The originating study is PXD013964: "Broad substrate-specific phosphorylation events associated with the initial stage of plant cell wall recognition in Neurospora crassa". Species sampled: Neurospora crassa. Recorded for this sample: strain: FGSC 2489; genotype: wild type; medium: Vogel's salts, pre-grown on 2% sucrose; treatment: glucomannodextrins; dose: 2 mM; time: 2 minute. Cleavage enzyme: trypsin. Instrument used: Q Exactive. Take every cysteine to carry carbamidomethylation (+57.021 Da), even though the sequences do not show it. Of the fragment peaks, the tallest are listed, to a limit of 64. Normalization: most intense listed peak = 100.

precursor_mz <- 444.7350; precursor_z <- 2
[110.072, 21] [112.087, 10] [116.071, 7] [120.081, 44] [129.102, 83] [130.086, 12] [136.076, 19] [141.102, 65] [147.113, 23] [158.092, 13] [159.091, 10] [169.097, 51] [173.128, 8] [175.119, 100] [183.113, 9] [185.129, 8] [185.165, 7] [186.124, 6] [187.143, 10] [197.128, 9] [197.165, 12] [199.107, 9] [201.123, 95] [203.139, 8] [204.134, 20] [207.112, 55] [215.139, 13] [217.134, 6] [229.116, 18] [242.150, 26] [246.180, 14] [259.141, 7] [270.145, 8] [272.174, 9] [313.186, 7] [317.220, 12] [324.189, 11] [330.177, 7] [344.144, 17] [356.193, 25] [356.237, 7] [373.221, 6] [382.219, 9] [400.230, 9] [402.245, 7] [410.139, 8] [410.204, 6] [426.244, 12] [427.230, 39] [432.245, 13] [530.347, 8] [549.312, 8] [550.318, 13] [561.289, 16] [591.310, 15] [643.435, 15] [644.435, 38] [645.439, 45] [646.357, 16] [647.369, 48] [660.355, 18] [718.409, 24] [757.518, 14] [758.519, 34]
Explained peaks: y1-H2O 129.10; y1-NH3 130.09; y1 147.11; y2-H2O 186.12; a2 201.12; y2 204.13; b2 229.12; y3 317.22; y4 432.25; y5 561.29; y6 660.36
Proposed sequence: DLVEDLGK - 0.99
Modified residues: none
Formula: C38H65N9O15
Calculated mass: 887.4600 Da
Backbone bonds with an ion: 6 of 7
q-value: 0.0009
Precursor neutral mass: 887.455 Da